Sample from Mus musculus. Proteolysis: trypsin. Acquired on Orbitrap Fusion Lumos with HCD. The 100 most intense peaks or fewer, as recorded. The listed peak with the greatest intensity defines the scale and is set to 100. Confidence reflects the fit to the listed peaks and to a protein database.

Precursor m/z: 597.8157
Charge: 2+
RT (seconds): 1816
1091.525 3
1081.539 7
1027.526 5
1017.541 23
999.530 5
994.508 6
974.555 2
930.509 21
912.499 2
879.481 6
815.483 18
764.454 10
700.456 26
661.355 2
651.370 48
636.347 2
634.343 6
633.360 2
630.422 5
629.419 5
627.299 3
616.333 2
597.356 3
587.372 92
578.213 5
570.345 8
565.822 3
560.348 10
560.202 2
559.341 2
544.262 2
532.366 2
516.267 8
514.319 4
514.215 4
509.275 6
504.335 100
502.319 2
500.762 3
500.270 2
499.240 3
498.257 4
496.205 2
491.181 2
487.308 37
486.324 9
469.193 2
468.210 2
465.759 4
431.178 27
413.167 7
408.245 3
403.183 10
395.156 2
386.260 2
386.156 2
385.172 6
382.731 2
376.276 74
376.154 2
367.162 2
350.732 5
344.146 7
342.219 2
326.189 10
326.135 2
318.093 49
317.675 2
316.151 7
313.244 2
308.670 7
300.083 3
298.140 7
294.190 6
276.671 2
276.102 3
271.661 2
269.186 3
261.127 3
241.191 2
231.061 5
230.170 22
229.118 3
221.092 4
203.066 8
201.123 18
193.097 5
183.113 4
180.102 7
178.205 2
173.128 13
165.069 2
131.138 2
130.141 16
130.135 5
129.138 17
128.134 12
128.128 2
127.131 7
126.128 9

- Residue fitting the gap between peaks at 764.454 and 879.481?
  The interval measures 115.027 and matches aspartate (D), residue mass 115.027.

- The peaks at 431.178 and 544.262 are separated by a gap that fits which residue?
  The interval measures 113.084 and matches leucine or isoleucine (L/I), residue mass 113.084.

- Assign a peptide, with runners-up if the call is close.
  1) ISDDLM(+15.99)QK(+229.16) (confidence 0.99)

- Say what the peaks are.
  126.128	reporter
127.131	reporter
128.128	reporter
128.134	reporter
129.138	reporter
130.135	reporter
130.141	reporter
131.138	reporter
173.128	a2
183.113	b2-H2O
201.123	b2
203.066	internal SD
229.118	internal DL
230.170	whole tag
231.061	internal DD
261.127	internal LM(+15.99)
276.102	internal M(+15.99)Q
298.140	b3-H2O
300.083	internal SDD-H2O
316.151	b3
318.093	internal SDD
344.146	internal DDL
350.732	y4-CH4SO++
376.154	internal DLM(+15.99)
376.276	y1
382.731	y4++
403.183	a4
413.167	b4-H2O
431.178	b4
486.324	y2-H2O
487.308	y2-NH3
491.181	internal DDLM(+15.99)
504.335	y2
516.267	a5
544.262	b5
587.372	y3-CH4SO
627.299	b6-CH4SO
633.360	y3-H2O
634.343	y3-NH3
651.370	y3
700.456	y4-CH4SO
764.454	y4
815.483	y5-CH4SO
879.481	y5
930.509	y6-CH4SO
994.508	y6
1017.541	y7-CH4SO
1081.539	y7